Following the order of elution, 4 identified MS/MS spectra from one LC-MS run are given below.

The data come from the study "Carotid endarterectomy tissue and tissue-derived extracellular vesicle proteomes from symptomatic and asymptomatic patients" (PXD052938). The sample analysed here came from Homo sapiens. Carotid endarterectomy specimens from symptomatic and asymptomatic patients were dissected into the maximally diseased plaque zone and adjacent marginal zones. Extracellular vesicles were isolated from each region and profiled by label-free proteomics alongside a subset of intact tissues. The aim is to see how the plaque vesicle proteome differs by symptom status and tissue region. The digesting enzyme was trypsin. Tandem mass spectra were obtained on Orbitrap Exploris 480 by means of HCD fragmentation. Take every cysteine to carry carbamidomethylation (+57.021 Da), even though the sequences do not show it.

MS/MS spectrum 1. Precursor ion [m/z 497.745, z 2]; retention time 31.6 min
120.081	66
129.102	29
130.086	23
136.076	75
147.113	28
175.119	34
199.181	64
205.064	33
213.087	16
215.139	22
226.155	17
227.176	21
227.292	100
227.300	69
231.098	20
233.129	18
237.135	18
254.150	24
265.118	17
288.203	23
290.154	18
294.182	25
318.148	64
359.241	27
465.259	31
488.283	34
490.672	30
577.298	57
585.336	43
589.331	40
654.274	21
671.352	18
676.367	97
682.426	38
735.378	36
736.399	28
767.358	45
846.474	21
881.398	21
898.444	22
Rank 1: EEFTEALR
Reliability: high
Mods: none | Monoisotopic mass: 993.4767 Da | Bonds covered: 6 of 7 | Source protein: Tripeptidyl-peptidase 2 (TPP2, P29144) | Protein positions: 1019-1026 | Taxon: Homo sapiens | Observed mass: 993.475 Da | Order not shown by the fragments: none
Fragment assignments:
120.081	66	F immonium
129.102	29	?
130.086	23	?
136.076	75	?
147.113	28	?
175.119	34	y1
199.181	64	?
205.064	33	?
213.087	16	?
215.139	22	?
226.155	17	?
227.176	21	?
227.292	100	?
227.300	69	?
231.098	20	a2
233.129	18	?
237.135	18	?
254.150	24	?
265.118	17	?
288.203	23	y2
290.154	18	?
294.182	25	?
318.148	64	?
359.241	27	y3
465.259	31	?
488.283	34	y4
490.672	30	?
577.298	57	?
585.336	43	?
589.331	40	y5
654.274	21	?
671.352	18	?
676.367	97	?
682.426	38	?
735.378	36	?
736.399	28	y6
767.358	45	?
846.474	21	?
881.398	21	?
898.444	22	?
Likely interfering peptide: M[+15.9949]GIVGPEFK (2+), giving y1 147.11, b2 205.06, y2 294.18, b3 318.15, y5 577.30, y6 676.37, y8 846.47

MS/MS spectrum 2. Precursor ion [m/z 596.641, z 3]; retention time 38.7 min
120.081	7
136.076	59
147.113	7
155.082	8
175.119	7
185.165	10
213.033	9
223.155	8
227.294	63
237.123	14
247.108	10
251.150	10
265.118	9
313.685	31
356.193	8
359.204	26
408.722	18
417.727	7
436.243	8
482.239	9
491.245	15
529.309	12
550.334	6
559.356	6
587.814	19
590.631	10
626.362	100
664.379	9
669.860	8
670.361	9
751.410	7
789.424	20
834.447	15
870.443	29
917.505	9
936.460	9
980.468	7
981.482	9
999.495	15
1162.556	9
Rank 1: HIVLSGGSTM[+15.9949]YPGLPSR
Reliability: high
Mods: oxidation on M10 | Monoisotopic mass: 1786.9036 Da | Bonds covered: 10 of 16 | Source protein: Actin-related protein 2 (ACTR2, P61160) | Protein positions: 300-316 | Taxon: Homo sapiens | Observed mass: 1786.901 Da | Order not shown by the fragments: H1-I2, V3-S5, G13-L14, P15-S16
Fragment assignments:
120.081	7	?
136.076	59	Y immonium
147.113	7	?
155.082	8	int. PG
175.119	7	y1
185.165	10	?
213.033	9	?
223.155	8	a2
227.294	63	?
237.123	14	?
247.108	10	?
251.150	10	b2
265.118	9	?
313.685	31	y6++
356.193	8	?
359.204	26	y3
408.722	18	?
417.727	7	b9-H2O++
436.243	8	?
482.239	9	?
491.245	15	b10-H2O++
529.309	12	y5
550.334	6	b5
559.356	6	?
587.814	19	?
590.631	10	?
626.362	100	y6
664.379	9	b7
669.860	8	?
670.361	9	?
751.410	7	b8
789.424	20	y7
834.447	15	b9-H2O
870.443	29	?
917.505	9	?
936.460	9	y8
980.468	7	?
981.482	9	b10-H2O
999.495	15	b10
1162.556	9	b11

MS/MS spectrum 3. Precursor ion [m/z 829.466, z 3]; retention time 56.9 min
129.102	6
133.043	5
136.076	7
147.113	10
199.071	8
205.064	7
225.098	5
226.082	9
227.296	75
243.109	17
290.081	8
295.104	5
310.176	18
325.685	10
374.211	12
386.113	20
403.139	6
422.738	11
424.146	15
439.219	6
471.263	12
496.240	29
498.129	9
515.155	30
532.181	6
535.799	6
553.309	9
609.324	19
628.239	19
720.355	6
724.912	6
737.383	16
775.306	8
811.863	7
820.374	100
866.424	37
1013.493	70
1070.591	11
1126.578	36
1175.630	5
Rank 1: KGGAPAAPPPPPPPLAPPLIM[+15.9949]ENLK
Reliability: fairly high
Mods: oxidation on M21 | Monoisotopic mass: 2485.3767 Da | Bonds covered: 8 of 24 | Source protein: Leiomodin-1 (LMOD1, P29536) | Protein positions: 527-551 | Taxon: Homo sapiens | Observed mass: 2485.376 Da | Order not shown by the fragments: K1-A7, P13-A16, P17-L24
Fragment assignments:
129.102	6	y1-H2O
133.043	5	?
136.076	7	?
147.113	10	y1
199.071	8	?
205.064	7	?
225.098	5	?
226.082	9	?
227.296	75	?
243.109	17	?
290.081	8	?
295.104	5	?
310.176	18	?
325.685	10	b8++
374.211	12	b9++
386.113	20	?
403.139	6	?
422.738	11	b10++
424.146	15	?
439.219	6	?
471.263	12	b11++
496.240	29	?
498.129	9	?
515.155	30	?
532.181	6	?
535.799	6	y9++
553.309	9	b7
609.324	19	?
628.239	19	?
720.355	6	?
724.912	6	y13++
737.383	16	?
775.306	8	?
811.863	7	?
820.374	100	?
866.424	37	?
1013.493	70	?
1070.591	11	y9
1126.578	36	?
1175.630	5	?
Likely interfering peptide: QNCELFEQLGEYK (2+), giving b2 243.11, y2 310.18, b3 403.14, y3 439.22, y4 496.24, b4 532.18, y5 609.32, y6 737.38, y7 866.42, y8 1013.49, y9 1126.58

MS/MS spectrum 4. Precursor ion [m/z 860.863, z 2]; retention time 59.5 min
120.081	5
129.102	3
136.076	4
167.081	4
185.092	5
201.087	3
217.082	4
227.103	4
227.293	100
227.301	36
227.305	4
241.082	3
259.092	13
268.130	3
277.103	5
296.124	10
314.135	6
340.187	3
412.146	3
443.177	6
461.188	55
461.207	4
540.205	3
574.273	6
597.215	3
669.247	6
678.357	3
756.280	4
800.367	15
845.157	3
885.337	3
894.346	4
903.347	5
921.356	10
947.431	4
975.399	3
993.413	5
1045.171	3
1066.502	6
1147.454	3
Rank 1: EGEGGQESFPELPSEE
Reliability: fairly high
Mods: none | Monoisotopic mass: 1719.7112 Da | Bonds covered: 5 of 15 | Source protein: Protein Niban 1 (NIBAN1, Q9BZQ8) | Protein positions: 913-928 | Taxon: Homo sapiens | Observed mass: 1719.711 Da | Order not shown by the fragments: E1-S8, P10-E11, P13-S14
Fragment assignments:
120.081	5	F immonium
129.102	3	?
136.076	4	?
167.081	4	?
185.092	5	?
201.087	3	?
217.082	4	?
227.103	4	?
227.293	100	?
227.301	36	?
227.305	4	?
241.082	3	?
259.092	13	y2-H2O
268.130	3	?
277.103	5	y2
296.124	10	int. PSE-H2O
314.135	6	int. PSE
340.187	3	int. PEL
412.146	3	b5-H2O
443.177	6	y4-H2O
461.188	55	y4
461.207	4	?
540.205	3	b6-H2O
574.273	6	y5
597.215	3	?
669.247	6	b7-H2O
678.357	3	?
756.280	4	b8-H2O
800.367	15	y7
845.157	3	?
885.337	3	?
894.346	4	?
903.347	5	b9-H2O
921.356	10	b9
947.431	4	y8
975.399	3	?
993.413	5	?
1045.171	3	?
1066.502	6	?
1147.454	3	b11